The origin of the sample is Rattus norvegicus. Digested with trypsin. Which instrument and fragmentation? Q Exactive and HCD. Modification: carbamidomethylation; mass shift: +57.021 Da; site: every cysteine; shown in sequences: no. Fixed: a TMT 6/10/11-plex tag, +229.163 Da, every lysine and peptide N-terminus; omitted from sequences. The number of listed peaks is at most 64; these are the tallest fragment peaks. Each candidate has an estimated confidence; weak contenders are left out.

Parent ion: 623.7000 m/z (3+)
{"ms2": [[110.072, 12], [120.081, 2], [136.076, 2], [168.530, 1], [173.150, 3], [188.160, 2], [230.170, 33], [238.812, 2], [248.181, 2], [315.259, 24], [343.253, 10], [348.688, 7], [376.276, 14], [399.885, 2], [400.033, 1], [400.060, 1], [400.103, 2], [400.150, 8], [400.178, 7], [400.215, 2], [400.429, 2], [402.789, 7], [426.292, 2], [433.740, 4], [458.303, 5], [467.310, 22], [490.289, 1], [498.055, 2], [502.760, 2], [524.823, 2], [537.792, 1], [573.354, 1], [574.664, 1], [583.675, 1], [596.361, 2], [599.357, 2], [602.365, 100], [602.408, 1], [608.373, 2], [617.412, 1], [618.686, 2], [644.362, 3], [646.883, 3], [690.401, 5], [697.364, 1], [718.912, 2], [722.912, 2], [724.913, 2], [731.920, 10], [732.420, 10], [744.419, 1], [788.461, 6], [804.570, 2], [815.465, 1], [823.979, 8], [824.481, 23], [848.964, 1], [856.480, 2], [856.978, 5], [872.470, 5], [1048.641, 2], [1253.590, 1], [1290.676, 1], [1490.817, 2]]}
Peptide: IM[+15.9949]SMIDEAKK
How sure: confident
Elemental formula: C73[13C]12H148N15[15N]3O23S2
Monoisotopic mass: 1868.0720 Da
Precursor mass error: +3.3 ppm
Intensity explained: 60%
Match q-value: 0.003
Protein match: Apolipoprotein A-I (Apoa1, P04639)
Protein's organism: Rattus norvegicus
Precursor neutral mass: 1868.078 Da
Annotated peaks: y1 at 376.276; y3 at 804.570; y3^2 at 402.789; y4^2 at 467.310; y5 at 1048.641; y5^2 at 524.823; y7^2 at 646.883; y8^2 at 690.401; b1 at 343.253; b2 at 490.289; y4-18^2 at 458.303; b2-64 at 426.292; b4-64 at 644.362; b6-64 at 872.470; a1 at 315.259; precursor-64^3 at 602.365; tag ion at 230.170